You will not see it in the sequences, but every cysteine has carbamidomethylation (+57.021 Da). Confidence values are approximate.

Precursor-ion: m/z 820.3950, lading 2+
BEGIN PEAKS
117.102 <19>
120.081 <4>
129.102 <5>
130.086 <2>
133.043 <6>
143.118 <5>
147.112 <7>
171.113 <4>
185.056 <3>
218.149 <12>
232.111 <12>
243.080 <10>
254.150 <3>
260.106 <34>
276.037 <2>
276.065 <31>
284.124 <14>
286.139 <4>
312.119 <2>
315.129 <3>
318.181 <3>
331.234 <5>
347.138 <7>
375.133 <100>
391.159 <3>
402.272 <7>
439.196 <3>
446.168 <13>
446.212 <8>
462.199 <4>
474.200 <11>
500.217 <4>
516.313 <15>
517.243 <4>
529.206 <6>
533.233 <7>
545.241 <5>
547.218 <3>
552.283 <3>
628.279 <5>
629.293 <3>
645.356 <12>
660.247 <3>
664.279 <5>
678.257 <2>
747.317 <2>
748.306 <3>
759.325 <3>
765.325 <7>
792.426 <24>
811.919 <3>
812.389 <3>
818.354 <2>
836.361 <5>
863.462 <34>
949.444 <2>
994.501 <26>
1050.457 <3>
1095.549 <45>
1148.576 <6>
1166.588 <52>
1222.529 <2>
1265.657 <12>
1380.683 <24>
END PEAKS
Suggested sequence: VCDVATMAFENAIAK
Probability: 99%
Calculated monoisotopic mass: 1638.7746 Da
Mass error: +0.5 ppm
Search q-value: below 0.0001
Residues the ladder does not order: V1-C2
What each peak is: 375.133 (b3); 1166.588 (y11); 1095.549 (y10); 260.106 (b2); 863.462 (y8); 276.065 (internal CD); 994.501 (y9); 1380.683 (y13); 792.426 (y7); 516.313 (y5); 446.168 (internal CDVA); 218.149 (y2); 645.356 (y6); 1265.657 (y12); 232.111 (a2); 474.200 (b4); 347.138 (a3); 147.112 (y1); 402.272 (y4); 133.043 (immonium C(cam)); 1148.576 (y11-H2O); 143.118 (internal VA-CO); 331.234 (y3); 129.102 (y1-H2O); 545.241 (b5); 628.279 (b6-H2O); 462.199 (internal AFEN); 120.081 (immonium F); 171.113 (internal VA); 517.243 (a5); 286.139 (internal DVA); 315.129 (internal ENA); 391.159 (internal FEN); 130.086 (y1-NH3)

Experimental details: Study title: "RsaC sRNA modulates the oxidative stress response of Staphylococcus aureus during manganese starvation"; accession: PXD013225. Species: Staphylococcus aureus. Experimental condition: material: cytoplasmic proteins; method: label-free nanoLC-MS/MS. Enzyme used for proteolysis: trypsin.